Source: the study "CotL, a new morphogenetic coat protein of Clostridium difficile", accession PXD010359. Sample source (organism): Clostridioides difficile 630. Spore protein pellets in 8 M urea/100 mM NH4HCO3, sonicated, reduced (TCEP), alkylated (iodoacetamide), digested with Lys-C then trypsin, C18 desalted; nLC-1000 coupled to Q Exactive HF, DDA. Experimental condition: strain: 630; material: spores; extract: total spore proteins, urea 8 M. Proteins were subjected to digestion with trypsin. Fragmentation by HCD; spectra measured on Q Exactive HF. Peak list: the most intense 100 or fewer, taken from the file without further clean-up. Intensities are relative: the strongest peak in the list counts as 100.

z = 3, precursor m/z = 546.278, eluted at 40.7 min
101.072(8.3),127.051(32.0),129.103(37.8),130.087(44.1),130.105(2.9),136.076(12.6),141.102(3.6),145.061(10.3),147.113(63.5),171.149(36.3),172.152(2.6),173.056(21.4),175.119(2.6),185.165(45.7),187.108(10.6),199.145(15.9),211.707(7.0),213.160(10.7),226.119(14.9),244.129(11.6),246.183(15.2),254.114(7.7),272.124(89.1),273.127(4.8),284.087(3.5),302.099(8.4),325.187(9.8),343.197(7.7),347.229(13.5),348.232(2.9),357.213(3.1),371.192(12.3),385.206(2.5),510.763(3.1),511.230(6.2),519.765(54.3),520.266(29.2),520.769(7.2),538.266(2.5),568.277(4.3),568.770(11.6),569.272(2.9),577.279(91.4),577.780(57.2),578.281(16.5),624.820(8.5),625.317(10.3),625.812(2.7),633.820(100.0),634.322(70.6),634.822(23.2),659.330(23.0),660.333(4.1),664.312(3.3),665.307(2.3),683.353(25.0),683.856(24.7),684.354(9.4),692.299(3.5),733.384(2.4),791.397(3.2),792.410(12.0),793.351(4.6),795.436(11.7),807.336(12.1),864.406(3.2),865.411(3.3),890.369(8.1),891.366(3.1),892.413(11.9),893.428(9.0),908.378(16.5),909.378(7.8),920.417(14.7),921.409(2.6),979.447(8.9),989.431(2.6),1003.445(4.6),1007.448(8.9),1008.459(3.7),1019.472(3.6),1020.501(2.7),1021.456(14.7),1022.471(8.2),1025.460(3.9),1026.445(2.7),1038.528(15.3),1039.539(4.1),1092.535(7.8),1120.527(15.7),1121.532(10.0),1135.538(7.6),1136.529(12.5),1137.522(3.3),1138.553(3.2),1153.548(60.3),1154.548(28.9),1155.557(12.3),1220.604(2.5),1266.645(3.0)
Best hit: GDVVIN(+0.98)GADRYETVK, confident, 99%
Intensity explained: 76%; Bond coverage: 9 of 14; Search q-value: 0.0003; Order not shown by the fragments: G1-D2, G7-D9, R10-E12
Peak annotations:
- 633.820: y11++
- 577.279: y10++
- 272.124: b3+
- 634.322: y11++ iso1
- 147.113: y1+
- 1153.548: y10+
- 577.780: y10++ iso1
- 519.765: y9++
- 185.165: internal-VI-CO
- 130.087: y1-NH3+
- 129.103: y1-H2O+
- 171.149: internal-VV-CO
- 520.266: y9++ iso1
- 1154.548: y10+ iso1
- 683.353: y12++
- 683.856: y12++ iso1
- 634.822: y11++ iso2
- 173.056: b2+
- 578.281: y10++ iso2
- 199.145: internal-VV
- 1038.528: y9+
- 246.183: y2+
- 347.229: y3+
- 136.076: imm(Y)
- 1136.529: y10-NH3+
- 371.192: b4+
- 1155.557: y10+ iso2
- 795.436: y6+
- 244.129: a3+
- 568.770: y10-NH3++
- 213.160: internal-VI
- 145.061: a2+
- 625.317: y11-H2O++ iso1
- 684.354: y12++ iso2
- 624.820: y11-H2O++
- 343.197: a4+
- 254.114: b3-H2O+
- 1135.538: y10-H2O+
- 520.769: y9++ iso2
- 273.127: b3+ iso1
- 568.277: y10-H2O++
- 1039.539: y9+ iso1
- 510.763: y9-H2O++
- 1266.645: y11+
- 348.232: y3+ iso1
- 569.272: y10-NH3++ iso1
- 130.105: y1-H2O+ iso1
- 172.152: internal-VV-CO iso1
- 385.206: internal-VIN(+0.98)G